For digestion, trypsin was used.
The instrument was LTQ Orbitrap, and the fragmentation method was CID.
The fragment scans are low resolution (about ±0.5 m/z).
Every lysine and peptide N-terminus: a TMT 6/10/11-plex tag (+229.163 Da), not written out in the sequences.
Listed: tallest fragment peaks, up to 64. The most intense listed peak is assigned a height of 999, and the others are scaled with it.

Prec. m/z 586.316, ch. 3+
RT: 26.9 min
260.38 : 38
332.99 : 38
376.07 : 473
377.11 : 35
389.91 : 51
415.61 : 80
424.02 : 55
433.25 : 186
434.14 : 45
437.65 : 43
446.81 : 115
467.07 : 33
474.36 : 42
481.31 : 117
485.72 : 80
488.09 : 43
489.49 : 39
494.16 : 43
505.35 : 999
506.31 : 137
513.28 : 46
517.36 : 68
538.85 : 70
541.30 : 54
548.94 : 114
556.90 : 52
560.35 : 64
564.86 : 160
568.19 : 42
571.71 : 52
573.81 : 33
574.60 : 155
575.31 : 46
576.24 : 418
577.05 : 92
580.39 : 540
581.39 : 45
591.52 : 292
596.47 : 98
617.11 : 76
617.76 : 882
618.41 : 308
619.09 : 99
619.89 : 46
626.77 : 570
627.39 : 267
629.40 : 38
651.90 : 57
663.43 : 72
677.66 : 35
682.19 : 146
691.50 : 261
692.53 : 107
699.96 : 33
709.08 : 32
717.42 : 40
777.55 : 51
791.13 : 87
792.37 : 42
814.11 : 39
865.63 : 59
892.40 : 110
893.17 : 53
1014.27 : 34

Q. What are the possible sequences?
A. ALVDYTSDSAEK
Probability correct: 0.99

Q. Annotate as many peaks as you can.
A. 376.07 y1; 377.11 y1+i; 433.25 y6(2+); 446.81 b6(2+); 481.31 b7-H2O(2+); 505.35 y2; 506.31 y2+i; 513.28 b3; 576.24 y3; 577.05 y3+i; 580.39 precursor-H2O(3+); 591.52 b9(2+); 617.76 b10-H2O(2+); 626.77 b10(2+); 682.19 b11-H2O(2+); 691.50 b11(2+); 791.13 b5; 892.40 b6